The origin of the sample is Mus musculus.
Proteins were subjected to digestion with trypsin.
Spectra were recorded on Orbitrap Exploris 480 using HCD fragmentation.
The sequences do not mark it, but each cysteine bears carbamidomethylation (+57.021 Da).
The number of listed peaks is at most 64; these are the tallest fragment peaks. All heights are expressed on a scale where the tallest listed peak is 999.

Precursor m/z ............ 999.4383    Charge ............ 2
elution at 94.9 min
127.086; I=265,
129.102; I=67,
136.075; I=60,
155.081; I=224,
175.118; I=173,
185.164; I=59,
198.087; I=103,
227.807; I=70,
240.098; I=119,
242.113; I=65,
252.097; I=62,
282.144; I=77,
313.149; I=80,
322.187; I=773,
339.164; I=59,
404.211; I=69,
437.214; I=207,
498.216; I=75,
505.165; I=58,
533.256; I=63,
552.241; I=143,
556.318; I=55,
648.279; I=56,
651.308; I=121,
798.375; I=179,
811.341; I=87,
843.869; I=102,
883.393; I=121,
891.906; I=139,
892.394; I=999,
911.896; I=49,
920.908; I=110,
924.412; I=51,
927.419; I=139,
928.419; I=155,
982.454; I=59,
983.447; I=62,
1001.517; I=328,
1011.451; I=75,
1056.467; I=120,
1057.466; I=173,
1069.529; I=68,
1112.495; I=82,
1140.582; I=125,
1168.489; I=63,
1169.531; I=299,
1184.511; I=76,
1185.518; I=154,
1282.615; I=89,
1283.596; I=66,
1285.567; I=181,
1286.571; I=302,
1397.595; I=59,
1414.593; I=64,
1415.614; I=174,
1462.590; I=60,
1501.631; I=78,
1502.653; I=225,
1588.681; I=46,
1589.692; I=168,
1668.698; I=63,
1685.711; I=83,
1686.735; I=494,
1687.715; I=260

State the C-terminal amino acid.
That is arginine (R).

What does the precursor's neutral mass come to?
With 1.00728 as the proton mass, (m/z − 1.00728) × 2 = 1996.862 Da.

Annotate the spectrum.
{"y_1": 175.118, "b_3-18": 198.087, "int. SGP": 242.113, "int. PPS": 282.144, "b_4": 313.149, "y_2": 322.187, "int. SGPP": 339.164, "y_3": 437.214, "int. PPSSE": 498.216, "y_4": 552.241, "y_5": 651.308, "y_6": 798.375, "y_16-17(2+)": 911.896, "b_10-18": 924.412, "y_7": 927.419, "y_7 iso1": 928.419, "y_8": 1056.467, "y_9": 1184.511, "y_10": 1285.567, "y_11-17": 1397.595, "y_11": 1414.593, "y_12": 1501.631, "y_13": 1588.681, "y_14-17": 1668.698, "y_14": 1685.711}

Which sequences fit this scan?
ASGPPSSETQEEFVDDFR, probability 0.99

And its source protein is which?
CAP-Gly domain-containing linker protein 1 (Clip1, Q922J3), residues 42 to 59.

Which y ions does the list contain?
y1, y2, y3, y4, y5, y6, y7, y8, y9, y10, y11, y12, y13 and y14.

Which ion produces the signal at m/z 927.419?
Ion: y_7. m/z: 927.419. Corresponds to the last 7 residues (EFVDDFR), charge 1+.

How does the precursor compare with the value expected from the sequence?
Using the theoretical m/z of 999.4398, one obtains an error of -1.5 ppm.